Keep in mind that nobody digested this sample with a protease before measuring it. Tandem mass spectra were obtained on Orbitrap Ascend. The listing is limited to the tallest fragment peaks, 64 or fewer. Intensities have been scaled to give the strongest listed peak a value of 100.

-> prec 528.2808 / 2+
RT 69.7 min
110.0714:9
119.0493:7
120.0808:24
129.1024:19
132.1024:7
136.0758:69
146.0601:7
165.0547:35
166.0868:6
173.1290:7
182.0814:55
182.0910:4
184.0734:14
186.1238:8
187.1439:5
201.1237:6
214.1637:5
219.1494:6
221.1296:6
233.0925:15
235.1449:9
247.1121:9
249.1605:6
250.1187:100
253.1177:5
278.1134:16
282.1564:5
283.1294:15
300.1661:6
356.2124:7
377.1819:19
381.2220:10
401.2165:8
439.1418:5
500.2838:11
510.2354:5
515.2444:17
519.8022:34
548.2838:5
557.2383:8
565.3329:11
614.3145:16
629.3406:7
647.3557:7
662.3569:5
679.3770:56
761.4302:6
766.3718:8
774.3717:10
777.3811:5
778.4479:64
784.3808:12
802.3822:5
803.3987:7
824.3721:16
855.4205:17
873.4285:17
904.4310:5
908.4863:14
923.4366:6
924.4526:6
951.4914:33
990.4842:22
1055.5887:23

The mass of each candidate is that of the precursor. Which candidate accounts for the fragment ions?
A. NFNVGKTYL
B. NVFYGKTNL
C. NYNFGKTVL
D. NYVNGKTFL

NYVNGKTFL, candidate D. The matched b and y ions number 2 for A, 2 for B, 4 for C and 8 for D.

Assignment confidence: 0.99
Annotated peaks:
120.0808,immonium F
132.1024,y(1)
136.0758,immonium Y
250.1187,a(2)
278.1134,b(2)
300.1661,internal-NGK
377.1819,b(3)
401.2165,internal-NGKT
565.3329,y(5)
662.3569,y(6)-NH3
679.3770,y(6)
761.4302,y(7)-NH3
777.3811,b(7)
778.4479,y(7)
924.4526,b(8)